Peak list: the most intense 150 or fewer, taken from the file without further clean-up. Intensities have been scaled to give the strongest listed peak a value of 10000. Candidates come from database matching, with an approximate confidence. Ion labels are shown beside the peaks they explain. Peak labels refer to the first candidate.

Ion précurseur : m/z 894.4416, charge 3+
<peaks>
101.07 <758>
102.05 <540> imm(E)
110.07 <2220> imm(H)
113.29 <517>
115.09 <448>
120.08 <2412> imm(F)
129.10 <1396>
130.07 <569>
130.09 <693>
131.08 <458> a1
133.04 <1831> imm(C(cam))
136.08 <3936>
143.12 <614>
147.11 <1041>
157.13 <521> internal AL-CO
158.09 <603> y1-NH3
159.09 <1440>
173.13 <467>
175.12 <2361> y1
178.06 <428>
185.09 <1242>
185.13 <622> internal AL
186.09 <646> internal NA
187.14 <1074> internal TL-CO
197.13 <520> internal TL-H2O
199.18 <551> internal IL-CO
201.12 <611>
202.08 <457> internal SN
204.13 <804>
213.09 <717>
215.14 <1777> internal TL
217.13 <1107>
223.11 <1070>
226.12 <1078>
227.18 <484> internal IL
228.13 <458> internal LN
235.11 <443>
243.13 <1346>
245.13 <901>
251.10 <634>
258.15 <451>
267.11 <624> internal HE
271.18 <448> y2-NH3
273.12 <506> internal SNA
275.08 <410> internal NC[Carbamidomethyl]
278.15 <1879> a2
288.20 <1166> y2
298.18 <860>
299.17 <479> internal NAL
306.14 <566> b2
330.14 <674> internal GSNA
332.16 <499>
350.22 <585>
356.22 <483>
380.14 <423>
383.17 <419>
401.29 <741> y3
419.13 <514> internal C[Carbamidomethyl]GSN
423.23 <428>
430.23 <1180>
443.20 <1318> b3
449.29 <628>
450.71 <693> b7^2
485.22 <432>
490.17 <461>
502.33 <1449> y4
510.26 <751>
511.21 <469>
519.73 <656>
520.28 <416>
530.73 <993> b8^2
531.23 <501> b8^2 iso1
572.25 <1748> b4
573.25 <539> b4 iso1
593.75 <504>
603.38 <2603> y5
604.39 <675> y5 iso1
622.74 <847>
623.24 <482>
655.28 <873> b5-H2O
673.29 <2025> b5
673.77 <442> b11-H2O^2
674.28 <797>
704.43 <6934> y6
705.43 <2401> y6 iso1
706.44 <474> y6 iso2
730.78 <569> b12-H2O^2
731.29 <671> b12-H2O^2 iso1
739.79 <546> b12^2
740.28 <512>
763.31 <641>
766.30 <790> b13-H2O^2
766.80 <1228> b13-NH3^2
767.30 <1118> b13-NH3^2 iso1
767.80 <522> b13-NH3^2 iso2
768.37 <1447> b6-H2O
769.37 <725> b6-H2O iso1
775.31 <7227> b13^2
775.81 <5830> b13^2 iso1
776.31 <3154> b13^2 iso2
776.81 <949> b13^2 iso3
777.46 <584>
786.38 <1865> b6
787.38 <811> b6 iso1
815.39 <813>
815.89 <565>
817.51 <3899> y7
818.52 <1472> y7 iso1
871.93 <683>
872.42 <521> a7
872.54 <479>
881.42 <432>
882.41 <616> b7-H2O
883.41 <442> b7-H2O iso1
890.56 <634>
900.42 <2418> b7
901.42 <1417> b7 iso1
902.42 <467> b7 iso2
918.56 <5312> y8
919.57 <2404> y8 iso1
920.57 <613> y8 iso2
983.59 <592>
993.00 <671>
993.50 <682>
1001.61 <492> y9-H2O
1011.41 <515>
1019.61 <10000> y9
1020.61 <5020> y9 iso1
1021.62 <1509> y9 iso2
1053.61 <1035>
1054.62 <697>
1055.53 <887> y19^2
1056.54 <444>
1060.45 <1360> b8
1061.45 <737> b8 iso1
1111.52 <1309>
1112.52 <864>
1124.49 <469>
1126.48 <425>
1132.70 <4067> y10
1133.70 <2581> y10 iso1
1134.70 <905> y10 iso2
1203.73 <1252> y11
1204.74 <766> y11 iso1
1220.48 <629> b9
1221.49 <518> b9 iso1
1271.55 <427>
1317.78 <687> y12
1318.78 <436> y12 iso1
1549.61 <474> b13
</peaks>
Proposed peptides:
1. [Carbamidomethyl]-TFHETLNC[Carbamidomethyl]C[Carbamidomethyl]GSNALTTLTTTILR (confidence 0.60)
2. TFH[Carbamidomethyl]ETLNC[Carbamidomethyl]C[Carbamidomethyl]GSNALTTLTTTILR (confidence 0.10)
3. something else (confidence 0.30)
Precursor neutral mass: 2680.303 Da

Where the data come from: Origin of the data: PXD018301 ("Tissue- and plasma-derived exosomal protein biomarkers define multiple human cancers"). The study's record names Homo sapiens and Mus musculus. Exosomes from conditioned media were isolated by sequential centrifugation and 100,000 xg ultracentrifugation; proteins were reduced, alkylated, and digested with LysC/trypsin, desalted on C18, and analysed by nano-LC-MS/MS on Q Exactive instruments. Recorded for this sample: strain: 4T1 (breast cancer cell line); material: exosomes from cell culture supernatant; extract: sequential ultracentrifugation, tryptic digest. The peptides come from proteins digested with trypsin. Precursors were fragmented using HCD.